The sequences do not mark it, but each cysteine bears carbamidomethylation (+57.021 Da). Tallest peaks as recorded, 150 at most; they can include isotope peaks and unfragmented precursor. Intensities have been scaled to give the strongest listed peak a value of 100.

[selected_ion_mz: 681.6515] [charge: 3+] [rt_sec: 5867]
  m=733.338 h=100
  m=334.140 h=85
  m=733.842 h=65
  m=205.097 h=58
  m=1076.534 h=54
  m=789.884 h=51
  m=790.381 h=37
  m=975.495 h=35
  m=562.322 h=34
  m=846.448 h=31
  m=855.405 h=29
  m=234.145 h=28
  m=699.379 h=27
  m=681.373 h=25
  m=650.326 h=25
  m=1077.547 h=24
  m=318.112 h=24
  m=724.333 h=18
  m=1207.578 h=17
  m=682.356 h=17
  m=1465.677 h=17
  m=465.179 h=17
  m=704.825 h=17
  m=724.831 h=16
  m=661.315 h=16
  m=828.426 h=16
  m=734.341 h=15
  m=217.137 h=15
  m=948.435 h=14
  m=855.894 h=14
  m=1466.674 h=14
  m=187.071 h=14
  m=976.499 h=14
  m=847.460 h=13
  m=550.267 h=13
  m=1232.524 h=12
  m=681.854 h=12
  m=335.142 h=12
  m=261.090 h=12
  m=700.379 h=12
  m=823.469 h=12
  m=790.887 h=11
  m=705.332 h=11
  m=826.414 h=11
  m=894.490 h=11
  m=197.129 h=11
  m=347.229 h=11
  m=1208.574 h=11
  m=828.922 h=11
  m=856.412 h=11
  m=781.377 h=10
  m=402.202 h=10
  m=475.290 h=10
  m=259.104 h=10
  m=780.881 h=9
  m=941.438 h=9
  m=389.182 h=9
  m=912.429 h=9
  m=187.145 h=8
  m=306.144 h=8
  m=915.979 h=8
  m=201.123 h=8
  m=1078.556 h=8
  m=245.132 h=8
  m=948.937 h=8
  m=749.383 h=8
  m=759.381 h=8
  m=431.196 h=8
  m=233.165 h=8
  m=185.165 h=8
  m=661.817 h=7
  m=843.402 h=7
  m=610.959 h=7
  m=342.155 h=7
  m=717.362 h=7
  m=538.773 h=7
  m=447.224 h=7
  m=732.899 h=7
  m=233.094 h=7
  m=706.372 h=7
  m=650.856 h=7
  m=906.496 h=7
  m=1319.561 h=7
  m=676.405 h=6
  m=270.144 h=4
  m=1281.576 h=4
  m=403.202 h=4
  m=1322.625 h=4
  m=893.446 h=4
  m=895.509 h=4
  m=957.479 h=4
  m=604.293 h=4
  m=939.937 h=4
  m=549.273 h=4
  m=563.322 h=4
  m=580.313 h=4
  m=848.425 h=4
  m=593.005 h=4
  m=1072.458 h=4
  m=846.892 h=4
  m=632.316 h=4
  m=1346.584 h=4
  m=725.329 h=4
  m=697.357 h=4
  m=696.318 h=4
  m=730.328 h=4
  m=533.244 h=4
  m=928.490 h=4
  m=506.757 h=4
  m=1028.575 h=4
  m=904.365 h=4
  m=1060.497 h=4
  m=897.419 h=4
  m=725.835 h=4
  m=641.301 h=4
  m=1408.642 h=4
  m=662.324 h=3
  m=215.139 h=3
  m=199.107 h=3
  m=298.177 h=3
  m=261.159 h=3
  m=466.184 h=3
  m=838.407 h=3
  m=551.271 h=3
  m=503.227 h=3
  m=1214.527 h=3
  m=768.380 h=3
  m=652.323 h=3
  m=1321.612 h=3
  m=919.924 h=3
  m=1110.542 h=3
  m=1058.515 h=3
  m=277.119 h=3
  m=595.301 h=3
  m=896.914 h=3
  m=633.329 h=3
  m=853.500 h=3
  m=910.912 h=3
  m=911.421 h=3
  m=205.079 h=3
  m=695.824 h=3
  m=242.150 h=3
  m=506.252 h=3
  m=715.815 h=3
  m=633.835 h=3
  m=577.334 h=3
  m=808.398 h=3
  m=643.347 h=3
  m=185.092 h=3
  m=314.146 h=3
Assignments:
ion	m/z
y2 +SK	234.15
y3 +I	347.23
y4 +Q	475.29
y5 +S	562.32
y6 +H	699.38
y7 +F	846.45
y8 +E	975.50
y9 +T	1076.53
y9++	538.77
y10 +M	1207.58
y10++	604.29
y11 +N	1321.61
y11++	661.32
y12 +S	1408.64
y12++	704.83
y13 +G	1465.68
y13++	733.34
y14++ +L	789.88
y15++ +M	855.41
y16++ +Q[+0.9840]	919.92
y17++ +G	948.44
b2 +FG	205.10
b3 +Q[+0.9840]	334.14
b4 +M	465.18
y8-H2O	957.48
y12-H2O++	695.82
y12-NH3++	696.32
y13-H2O++	724.33
y14-H2O++	780.88
y14-NH3++	781.38
y15-NH3++	846.89
y16-H2O++	910.91
a3	306.14
int(GQ[+0.9840])	187.07
int(IS)	201.12
int(ML-CO)	217.14
int(MT)	233.09
int(QI)	242.15
int(ML)	245.13
int(GSN)	259.10
int(Q[+0.9840]M)	261.09
int(EF)	277.12
int(GQ[+0.9840]M)	318.11
int(GQ[+0.9840]ML)	431.20
b3 isotope	335.14
b4 isotope	466.18
y5 isotope	563.32
y11++ isotope	661.82
y11++ 2nd isotope	662.32
y6 isotope	700.38
y12++ isotope	705.33
y13-H2O++ isotope	724.83
y13-H2O++ 2nd isotope	725.33
y13-H2O++ 3rd isotope	725.84
y13++ isotope	733.84
y13++ 2nd isotope	734.34
y14++ isotope	790.38
y14++ 2nd isotope	790.89
y16-H2O++ isotope	911.42
y17++ isotope	948.94
y8 isotope	976.50
y9 isotope	1077.55
y9 2nd isotope	1078.56
y10 isotope	1208.57
y11 isotope	1322.63
y13 isotope	1466.67
Sequence: FGQ[+0.9840]MLGSNMTEFHSQISK, 99%
Modifications: deamidation on Q3; Formula: C88H135N23O29S2; Calculated monoisotopic mass: 2041.9237 Da; Intensity explained: 68%; Bonds covered: 16 of 17; Source protein: Cytoplasmic dynein 1 heavy chain 1 (DYNC1H1, Q14204); Position in protein: 1131-1148; Observed mass: 2041.933 Da; Residues the ladder does not order: S17-K18

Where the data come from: The sample derives from Homo sapiens. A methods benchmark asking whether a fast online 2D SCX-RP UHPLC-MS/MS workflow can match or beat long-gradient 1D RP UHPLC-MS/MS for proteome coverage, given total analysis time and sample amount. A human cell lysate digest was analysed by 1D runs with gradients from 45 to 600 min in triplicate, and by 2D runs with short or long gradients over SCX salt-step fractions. Sample conditions: run type: fraction series; material: cell lysate tryptic digest; method: 2D SCX-RP UHPLC-MS/MS, long gradients; fraction: SCX 100 mM salt step. The digest was prepared with trypsin. Precursors were fragmented using HCD.